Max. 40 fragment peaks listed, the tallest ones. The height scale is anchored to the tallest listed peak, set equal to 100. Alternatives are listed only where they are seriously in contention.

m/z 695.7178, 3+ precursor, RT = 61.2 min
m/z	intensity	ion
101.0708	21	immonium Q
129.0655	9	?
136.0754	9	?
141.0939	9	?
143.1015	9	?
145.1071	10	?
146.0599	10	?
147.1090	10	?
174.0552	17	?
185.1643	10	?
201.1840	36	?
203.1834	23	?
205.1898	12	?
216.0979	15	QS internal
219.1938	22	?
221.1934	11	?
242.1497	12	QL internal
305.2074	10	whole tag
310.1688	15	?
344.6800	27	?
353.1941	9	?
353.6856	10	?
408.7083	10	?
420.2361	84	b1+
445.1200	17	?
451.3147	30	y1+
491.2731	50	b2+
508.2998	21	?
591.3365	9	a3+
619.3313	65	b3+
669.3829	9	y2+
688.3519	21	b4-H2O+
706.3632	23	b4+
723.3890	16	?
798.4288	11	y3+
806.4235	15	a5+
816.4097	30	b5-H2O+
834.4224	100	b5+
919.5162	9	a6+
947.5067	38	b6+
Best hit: (+304.21)-DAQSQLVLQEW(+31.99)K(+304.21) - probable
Modified residues: an iTRAQ 8-plex tag on the N-terminus, dioxidation on W11 and an iTRAQ 8-plex tag on K12
Theoretical neutral mass: 2084.1363 Da
Precursor error: -2.3 ppm
Explained intensity: 63%
Backbone bonds with an ion: 9 of 11
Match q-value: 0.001
Precursor neutral mass: 2084.132 Da
Residues the ladder does not order: V7-Q9

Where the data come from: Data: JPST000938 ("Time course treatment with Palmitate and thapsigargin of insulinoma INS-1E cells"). The sample was sourced from Rattus rattus. Recorded for this sample: material: INS-1E insulinoma cells; strain: INS-1E. Proteolytic enzyme: trypsin. Recorded with HCD fragmentation (instrument: LTQ Orbitrap Velos).